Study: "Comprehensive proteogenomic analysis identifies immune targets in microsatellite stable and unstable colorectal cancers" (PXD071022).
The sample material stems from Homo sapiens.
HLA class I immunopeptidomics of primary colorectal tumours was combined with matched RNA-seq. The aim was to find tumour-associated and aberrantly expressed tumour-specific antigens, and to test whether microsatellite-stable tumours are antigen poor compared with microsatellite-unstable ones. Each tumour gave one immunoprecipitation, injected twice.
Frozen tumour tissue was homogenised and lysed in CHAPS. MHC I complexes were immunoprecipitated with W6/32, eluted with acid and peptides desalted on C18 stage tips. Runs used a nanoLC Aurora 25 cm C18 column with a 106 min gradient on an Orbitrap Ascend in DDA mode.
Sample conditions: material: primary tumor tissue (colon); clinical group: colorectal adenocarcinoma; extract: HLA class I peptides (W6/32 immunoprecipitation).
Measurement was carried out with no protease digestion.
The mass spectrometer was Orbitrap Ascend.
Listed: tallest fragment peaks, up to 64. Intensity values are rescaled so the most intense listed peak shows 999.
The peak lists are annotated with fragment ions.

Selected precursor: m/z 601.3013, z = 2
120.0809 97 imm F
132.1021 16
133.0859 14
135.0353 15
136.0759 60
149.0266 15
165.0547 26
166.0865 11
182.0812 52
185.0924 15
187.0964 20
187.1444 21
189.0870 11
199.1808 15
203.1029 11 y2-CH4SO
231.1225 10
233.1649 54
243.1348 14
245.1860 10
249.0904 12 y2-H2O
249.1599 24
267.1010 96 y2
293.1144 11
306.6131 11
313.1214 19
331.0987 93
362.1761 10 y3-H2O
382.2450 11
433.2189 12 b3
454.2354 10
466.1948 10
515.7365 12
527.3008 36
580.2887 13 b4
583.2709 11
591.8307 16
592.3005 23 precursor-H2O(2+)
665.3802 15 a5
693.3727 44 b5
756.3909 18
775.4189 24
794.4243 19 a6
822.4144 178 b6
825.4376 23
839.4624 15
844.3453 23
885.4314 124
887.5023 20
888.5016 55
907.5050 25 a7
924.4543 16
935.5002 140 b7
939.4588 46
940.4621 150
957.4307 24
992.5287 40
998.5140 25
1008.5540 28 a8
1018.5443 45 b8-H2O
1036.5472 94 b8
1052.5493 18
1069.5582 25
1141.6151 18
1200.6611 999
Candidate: REFFLELTM(ox) [confident, 99%]
Modified residues: oxidation on M9 | Calculated monoisotopic mass: 1200.5849 Da | Precursor error: +2.6 ppm | Bond coverage: 6 of 8 | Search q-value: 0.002 | Precursor neutral mass: 1200.588 Da